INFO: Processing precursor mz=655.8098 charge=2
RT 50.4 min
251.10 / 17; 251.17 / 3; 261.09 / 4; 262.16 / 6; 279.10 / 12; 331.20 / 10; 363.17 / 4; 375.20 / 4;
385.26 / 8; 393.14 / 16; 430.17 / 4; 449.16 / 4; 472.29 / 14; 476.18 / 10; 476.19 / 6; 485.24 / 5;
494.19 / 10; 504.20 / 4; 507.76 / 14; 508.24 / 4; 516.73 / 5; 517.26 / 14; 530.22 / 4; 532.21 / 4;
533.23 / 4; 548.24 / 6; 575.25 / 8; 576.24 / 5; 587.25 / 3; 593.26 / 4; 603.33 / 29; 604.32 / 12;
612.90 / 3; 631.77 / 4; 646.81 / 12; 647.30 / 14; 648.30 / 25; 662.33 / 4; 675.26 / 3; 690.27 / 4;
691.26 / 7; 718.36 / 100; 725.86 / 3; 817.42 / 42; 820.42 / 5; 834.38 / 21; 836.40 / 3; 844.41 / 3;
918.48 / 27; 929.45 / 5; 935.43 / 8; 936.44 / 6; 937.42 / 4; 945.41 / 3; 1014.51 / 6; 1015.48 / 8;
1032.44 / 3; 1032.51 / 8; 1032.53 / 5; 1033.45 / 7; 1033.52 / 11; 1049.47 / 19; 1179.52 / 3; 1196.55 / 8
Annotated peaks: {"385.26": "y3", "472.29": "y4", "603.33": "y5", "718.36": "y6", "817.42": "y7", "918.48": "y8", "1032.51": "y9", "279.10": "b2", "393.14": "b3", "494.19": "b4", "593.26": "b5", "1014.51": "y9-H2O", "1015.48": "y9-NH3", "507.76": "y9-H2O(2+)", "508.24": "y9-NH3(2+)", "261.09": "b2-H2O", "476.18": "b4-H2O", "575.25": "b5-H2O", "576.24": "b5-NH3", "690.27": "b6-H2O", "691.26": "b6-NH3", "251.10": "a2", "646.81": "precursor-H2O(2+)", "647.30": "precursor-NH3(2+)"}
Top hit: DYNTVDMSPLR (medium); or DYNTVDMSPIR (very low)
Neutral mass: 1309.605 Da

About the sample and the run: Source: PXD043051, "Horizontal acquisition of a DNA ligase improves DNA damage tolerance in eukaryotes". The sample comes from Adineta vaga. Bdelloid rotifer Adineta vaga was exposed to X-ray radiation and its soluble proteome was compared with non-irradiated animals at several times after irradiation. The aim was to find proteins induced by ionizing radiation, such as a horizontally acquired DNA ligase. Conditions of this sample: material: whole animal soluble protein extract. Cleaved with trypsin. The measurements were made on timsTOF Pro.